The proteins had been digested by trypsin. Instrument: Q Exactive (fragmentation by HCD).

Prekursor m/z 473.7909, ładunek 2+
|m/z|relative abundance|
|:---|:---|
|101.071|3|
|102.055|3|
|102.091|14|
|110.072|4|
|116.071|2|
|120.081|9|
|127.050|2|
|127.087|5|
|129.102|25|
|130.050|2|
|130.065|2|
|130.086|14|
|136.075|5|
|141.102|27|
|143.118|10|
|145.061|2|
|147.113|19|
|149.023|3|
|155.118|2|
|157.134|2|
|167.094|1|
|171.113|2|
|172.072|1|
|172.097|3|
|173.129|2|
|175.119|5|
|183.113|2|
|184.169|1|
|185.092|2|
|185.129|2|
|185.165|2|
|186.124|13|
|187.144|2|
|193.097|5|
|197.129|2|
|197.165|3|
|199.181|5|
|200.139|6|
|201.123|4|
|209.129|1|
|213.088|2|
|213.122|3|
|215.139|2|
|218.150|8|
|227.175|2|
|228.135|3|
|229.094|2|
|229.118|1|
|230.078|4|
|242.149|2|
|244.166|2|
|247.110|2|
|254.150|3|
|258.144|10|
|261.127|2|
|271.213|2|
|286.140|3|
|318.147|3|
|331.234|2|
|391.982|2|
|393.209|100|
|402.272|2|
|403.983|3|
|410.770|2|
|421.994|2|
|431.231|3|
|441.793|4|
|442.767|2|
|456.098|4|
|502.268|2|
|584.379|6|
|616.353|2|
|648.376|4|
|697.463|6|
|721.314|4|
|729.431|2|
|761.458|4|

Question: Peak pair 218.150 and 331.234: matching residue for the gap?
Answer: The gap amounts to 113.084; the matching residue is leucine or isoleucine (L/I) at residue mass 113.084.

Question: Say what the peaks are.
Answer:
147.113	y_1
218.150	y_2
331.234	y_3
402.272	y_4
648.376	y_6
761.458	y_7
186.124	b_1
616.353	b_5
729.431	b_6
129.102	y_1-H2O
130.086	y_1-NH3
200.139	y_2-H2O
201.123	y_2-NH3
584.379	y_6-CH4SO
697.463	y_7-CH4SO
271.213	a_2
441.793	precursor-CH4SO++

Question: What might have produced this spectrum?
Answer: (cam)-KLM(ox)VALAK (85%)

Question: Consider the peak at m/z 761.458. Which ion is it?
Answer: At m/z 761.458 the ion is y_7, which denotes the last 7 residues (LMVALAK), charge 1+.

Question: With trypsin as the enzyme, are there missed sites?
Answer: 1: after K1.

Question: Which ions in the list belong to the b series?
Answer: b1, b5 and b6.

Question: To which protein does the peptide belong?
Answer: Annexin A2 (ANXA2, P07355), residues 169 to 176 (other genes whose proteins hold it: 1).